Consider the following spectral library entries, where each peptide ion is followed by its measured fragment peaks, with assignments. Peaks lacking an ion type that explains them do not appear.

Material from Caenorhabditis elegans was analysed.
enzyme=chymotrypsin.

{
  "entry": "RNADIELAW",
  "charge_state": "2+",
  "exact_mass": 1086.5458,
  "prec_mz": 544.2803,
  "mz": [159.092, 205.097, 276.135, 342.185, 457.218, 699.343, 812.429, 855.469, 883.460],
  "rel": [16, 50, 21, 52, 21, 100, 30, 40, 28],
  "ion": ["W immonium", "y1+", "y2+", "b3+", "b4+", "b6+", "b7+", "a8+", "b8+"]
}
Certainty: 0.98

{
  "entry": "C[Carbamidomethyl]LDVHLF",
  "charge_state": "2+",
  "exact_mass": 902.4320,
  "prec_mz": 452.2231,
  "mz": [110.071, 120.081, 133.043, 166.086, 246.127, 274.121, 279.171, 352.162, 389.152, 416.230, 465.246],
  "rel": [78, 46, 50, 27, 99, 14, 12, 100, 23, 29, 30],
  "ion": ["H immonium", "F immonium", "a1+", "y1+", "a2+", "b2+", "y2+", "internal DVH", "b3+", "y3+", "internal LDVH"]
}
Certainty: 0.90

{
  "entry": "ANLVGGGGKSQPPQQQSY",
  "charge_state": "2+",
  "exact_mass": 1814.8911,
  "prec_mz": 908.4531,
  "mz": [158.093, 169.061, 182.081, 186.088, 186.124, 195.113, 198.088, 200.140, 216.098, 226.119, 228.135, 243.146, 257.125, 269.114, 271.177, 281.161, 299.172, 323.172, 354.178, 370.246, 379.162, 397.173, 398.241, 451.231, 482.237, 507.221, 525.232, 551.296, 569.269, 579.290, 626.328, 635.281, 666.322, 733.318, 750.343, 754.423, 823.444, 829.385, 830.371, 841.457, 847.396, 941.519, 951.501, 957.444, 969.513, 1066.565, 1291.674, 1361.644, 1401.650, 1418.670],
  "rel": [2, 7, 7, 69, 2, 2, 3, 2, 4, 6, 2, 3, 6, 6, 8, 2, 48, 9, 9, 2, 8, 2, 3, 14, 5, 6, 2, 4, 2, 16, 2, 2, 6, 3, 10, 2, 2, 4, 15, 6, 100, 2, 6, 2, 16, 2, 2, 1, 3, 6],
  "ion": ["a2+", "b2-NH3+", "y1+", "b2+", "internal GK", "internal PP", "internal SQ-H2O", "internal NL-CO", "internal SQ", "internal QP", "internal NL", "internal GGK", "internal QQ", "y2+", "a3+", "b3-H2O+", "b3+", "internal QPP", "internal PQQ", "a4+", "y3-H2O+", "y3+", "b4+", "internal QPPQ", "internal PQQQ", "y4-H2O+", "y4+", "b7-H2O+", "internal PQQQS", "internal PPQQQ", "b8+", "y5-H2O+", "internal PPQQQS", "y6-NH3+", "y6+", "b9+", "b10-H2O+", "y7-H2O+", "y7-NH3+", "b10+", "y7+", "a11+", "b11-H2O+", "y8-H2O+", "b11+", "b12+", "b14+", "y13+", "y14-NH3+", "y14+"]
}
Certainty: 0.99

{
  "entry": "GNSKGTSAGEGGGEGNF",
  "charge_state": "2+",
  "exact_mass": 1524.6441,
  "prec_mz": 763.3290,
  "mz": [155.046, 166.087, 172.072, 241.094, 244.094, 259.105, 263.104, 280.130, 283.105, 301.115, 317.147, 320.125, 337.152, 358.137, 369.190, 426.211, 444.222, 527.260, 545.270, 562.228, 614.291, 637.261, 685.329, 703.340, 742.350, 760.361, 861.409, 871.393, 889.405, 928.415, 946.426, 985.436, 1003.446, 1042.458, 1060.468, 1171.501, 1189.511, 1228.523, 1246.534, 1343.553],
  "rel": [25, 43, 100, 10, 86, 19, 54, 45, 59, 71, 12, 18, 17, 36, 18, 26, 27, 26, 47, 10, 21, 15, 25, 39, 10, 20, 10, 25, 57, 19, 28, 13, 22, 24, 25, 21, 24, 12, 13, 18],
  "ion": ["b2-NH3+", "y1+", "b2+", "b3-H2O+", "internal GEG", "b3+", "y2-NH3+", "y2+", "internal EGN-H2O", "internal EGN", "internal GTSA", "y3-NH3+", "y3+", "internal GEGN", "b4-H2O+", "b5-H2O+", "b5+", "b6-H2O+", "b6+", "y6-H2O+", "b7-H2O+", "y7+", "b8-H2O+", "b8+", "b9-H2O+", "b9+", "a10+", "b10-H2O+", "b10+", "b11-H2O+", "b11+", "b12-H2O+", "b12+", "b13-H2O+", "b13+", "b14-H2O+", "b14+", "b15-H2O+", "b15+", "b16-NH3+"]
}
Certainty: 0.99